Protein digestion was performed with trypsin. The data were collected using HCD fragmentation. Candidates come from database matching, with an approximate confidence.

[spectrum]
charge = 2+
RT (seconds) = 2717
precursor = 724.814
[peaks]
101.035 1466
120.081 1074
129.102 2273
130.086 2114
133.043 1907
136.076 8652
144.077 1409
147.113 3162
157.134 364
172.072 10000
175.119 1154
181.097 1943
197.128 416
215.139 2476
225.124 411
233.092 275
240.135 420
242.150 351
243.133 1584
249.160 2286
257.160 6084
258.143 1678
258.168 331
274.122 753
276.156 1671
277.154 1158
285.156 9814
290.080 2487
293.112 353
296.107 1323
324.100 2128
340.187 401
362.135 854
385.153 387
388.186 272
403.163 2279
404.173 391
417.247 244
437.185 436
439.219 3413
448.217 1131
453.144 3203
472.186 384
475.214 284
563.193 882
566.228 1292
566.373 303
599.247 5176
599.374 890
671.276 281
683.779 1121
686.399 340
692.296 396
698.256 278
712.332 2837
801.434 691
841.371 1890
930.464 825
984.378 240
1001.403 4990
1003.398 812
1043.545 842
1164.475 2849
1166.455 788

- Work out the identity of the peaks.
  101.035 → b1+
129.102 → y1-H2O+
130.086 → y1-NH3+
133.043 → imm(C(cam))
136.076 → imm(Y)
144.077 → a2+
147.113 → y1+
172.072 → b2+
215.139 → internal-EL-CO
225.124 → internal-EL-H2O
243.133 → internal-EL
249.160 → internal-LY-CO
257.160 → a3+
258.143 → y2-H2O+
274.122 → internal-LC(cam)
276.156 → y2+
277.154 → internal-LY
285.156 → b3+
290.080 → internal-C(cam)E
293.112 → internal-YE
296.107 → internal-YC(cam)-CO
324.100 → internal-YC(cam)
385.153 → internal-C(cam)EL-H2O
403.163 → internal-C(cam)EL
437.185 → internal-LYC(cam)
439.219 → y3+
448.217 → b4+
453.144 → internal-YC(cam)E
563.193 → internal-C(cam)ELC(cam)
566.228 → internal-LYC(cam)E
599.247 → y4+
712.332 → y5+
841.371 → y6+
984.378 → y7-NH3+
1001.403 → y7+
1164.475 → y8+

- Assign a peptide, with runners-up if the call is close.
  1) (carb)-GALYC(cam)ELC(cam)YEK: 99%

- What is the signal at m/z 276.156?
  What appears at m/z 276.156 is y2+, namely the last 2 residues (EK), charge 1+.

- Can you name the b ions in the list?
  b1, b2, b3 and b4.